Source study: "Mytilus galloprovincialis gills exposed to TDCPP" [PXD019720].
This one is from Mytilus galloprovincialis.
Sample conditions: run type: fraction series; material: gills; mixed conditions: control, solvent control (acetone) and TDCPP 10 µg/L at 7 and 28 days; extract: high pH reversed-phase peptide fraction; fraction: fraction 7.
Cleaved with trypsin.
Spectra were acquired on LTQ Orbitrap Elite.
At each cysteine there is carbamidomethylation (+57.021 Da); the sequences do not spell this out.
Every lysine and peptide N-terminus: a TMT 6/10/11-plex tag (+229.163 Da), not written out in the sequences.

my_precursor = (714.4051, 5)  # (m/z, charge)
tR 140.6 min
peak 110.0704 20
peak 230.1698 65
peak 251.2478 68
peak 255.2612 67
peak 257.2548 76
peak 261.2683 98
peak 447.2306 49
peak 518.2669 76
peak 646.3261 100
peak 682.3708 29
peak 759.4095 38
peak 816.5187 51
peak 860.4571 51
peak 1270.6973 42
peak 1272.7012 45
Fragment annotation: {"447.23": "y4", "518.27": "y5 +A", "646.33": "y6 +Q", "759.41": "y7 +L", "860.46": "y8 +T", "682.37": "b4", "110.07": "H immonium", "230.17": "whole tag"}
Candidate: HISDIKVEDLDKEGNTLLTLQAGTNR
ID confidence: 60%
Alternatives: none of these (confidence 40%)